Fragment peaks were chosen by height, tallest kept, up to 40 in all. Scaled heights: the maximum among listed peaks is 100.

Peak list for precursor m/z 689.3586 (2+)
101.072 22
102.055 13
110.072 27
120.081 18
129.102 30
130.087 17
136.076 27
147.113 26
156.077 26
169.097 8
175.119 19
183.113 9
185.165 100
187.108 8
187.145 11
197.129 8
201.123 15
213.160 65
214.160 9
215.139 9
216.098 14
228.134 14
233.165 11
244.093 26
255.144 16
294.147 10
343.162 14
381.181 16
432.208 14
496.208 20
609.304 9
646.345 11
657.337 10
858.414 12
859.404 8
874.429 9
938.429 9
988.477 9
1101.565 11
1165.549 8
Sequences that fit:
* LVLNNNTIDSM(ox)K, 0.99
Elemental formula: C57H100N16O21S | Error: +4.1 ppm | Share of listed intensity explained: 48% | Cleavages seen: 6 of 11 | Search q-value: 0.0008 | From protein: P-granule-associated novel protein 1 (pan-1, Q9U3A0) | Position in protein: 273-284 | Organism: Caenorhabditis elegans | Neutral mass: 1376.703 Da | Residues the ladder does not order: L1-V2, L3-N4, N5-I8
Assigned peaks:
m/z 129.102: y1-H2O
m/z 130.087: y1-NH3
m/z 147.113: y1
m/z 185.165: a2
m/z 213.160: b2
m/z 294.147: y2
m/z 381.181: y3
m/z 432.208: y4-CH4SO
m/z 496.208: y4
m/z 646.345: y6-CH4SO
m/z 874.429: y8-CH4SO
m/z 938.429: y8
m/z 988.477: y9-CH4SO
m/z 1165.549: y10

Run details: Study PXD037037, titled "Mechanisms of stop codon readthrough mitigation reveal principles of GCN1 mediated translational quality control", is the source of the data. Organisms in this study: Caenorhabditis elegans and Homo sapiens. The enzyme used for digestion was trypsin. The spectra come from Q Exactive HF, and fragmentation was by HCD.